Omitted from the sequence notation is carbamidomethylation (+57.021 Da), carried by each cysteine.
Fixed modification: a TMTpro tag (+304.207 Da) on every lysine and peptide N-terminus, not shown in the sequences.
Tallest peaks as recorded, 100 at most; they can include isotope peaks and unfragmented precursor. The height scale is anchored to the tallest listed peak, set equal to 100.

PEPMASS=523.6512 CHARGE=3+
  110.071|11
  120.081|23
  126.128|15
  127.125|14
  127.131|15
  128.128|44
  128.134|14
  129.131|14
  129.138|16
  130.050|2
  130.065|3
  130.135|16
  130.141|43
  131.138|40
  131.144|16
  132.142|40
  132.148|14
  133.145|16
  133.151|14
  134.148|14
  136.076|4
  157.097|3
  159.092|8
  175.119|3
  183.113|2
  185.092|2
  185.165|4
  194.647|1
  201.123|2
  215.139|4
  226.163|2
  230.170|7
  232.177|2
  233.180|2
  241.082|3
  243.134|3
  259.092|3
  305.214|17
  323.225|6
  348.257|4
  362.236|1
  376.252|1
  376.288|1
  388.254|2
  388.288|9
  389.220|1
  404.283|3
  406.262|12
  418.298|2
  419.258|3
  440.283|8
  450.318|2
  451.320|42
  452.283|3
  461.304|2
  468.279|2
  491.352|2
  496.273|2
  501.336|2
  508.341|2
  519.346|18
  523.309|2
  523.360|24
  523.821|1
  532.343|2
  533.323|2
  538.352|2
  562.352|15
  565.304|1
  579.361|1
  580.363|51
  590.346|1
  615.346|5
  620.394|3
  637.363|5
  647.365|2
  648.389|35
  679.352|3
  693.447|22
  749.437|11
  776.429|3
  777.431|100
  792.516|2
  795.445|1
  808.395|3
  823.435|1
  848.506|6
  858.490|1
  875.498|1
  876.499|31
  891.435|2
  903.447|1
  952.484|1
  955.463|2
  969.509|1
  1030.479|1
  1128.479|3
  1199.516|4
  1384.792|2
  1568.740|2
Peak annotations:
126.128 → tag reporter
127.125 → tag reporter
127.131 → tag reporter
128.128 → tag reporter
128.134 → tag reporter
129.131 → tag reporter
129.138 → tag reporter
130.135 → tag reporter
130.141 → tag reporter
131.138 → tag reporter
131.144 → tag reporter
132.142 → tag reporter
132.148 → tag reporter
133.145 → tag reporter
133.151 → tag reporter
134.148 → tag reporter
215.139 → internal IE-CO
226.163 → y1²⁺
241.082 → internal EE-H2O
243.134 → internal IE
259.092 → internal EE
305.214 → intact tag
406.262 → b1
451.320 → y1
491.352 → a2
501.336 → b2-H2O
519.346 → b2
562.352 → y2-H2O
580.363 → y2
620.394 → a3
648.389 → b3
693.447 → y3
749.437 → a4
777.431 → b4
792.516 → y4
848.506 → a5
858.490 → b5-H2O
876.499 → b5
Sequences that fit:
#1 TIEEVIEK 90%
#2 TLEEVLEK 5%
These differ only by I and L, which have the same mass.
Formula: C58[13C]14H123N11[15N]4O22 | Calculated monoisotopic mass: 1567.9318 Da | Mass error: -0.0 ppm | Intensity explained: 77% | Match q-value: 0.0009 | Order not shown by the fragments: none

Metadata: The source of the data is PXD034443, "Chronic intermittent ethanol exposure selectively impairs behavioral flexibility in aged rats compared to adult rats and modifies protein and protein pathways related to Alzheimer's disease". This sample is of Rattus norvegicus origin. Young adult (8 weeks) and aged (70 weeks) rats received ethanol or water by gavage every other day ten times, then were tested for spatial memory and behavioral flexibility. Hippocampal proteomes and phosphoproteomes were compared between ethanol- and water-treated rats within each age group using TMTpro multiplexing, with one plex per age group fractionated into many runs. The peptides result from digestion with trypsin. Acquisition was done on Q Exactive HF.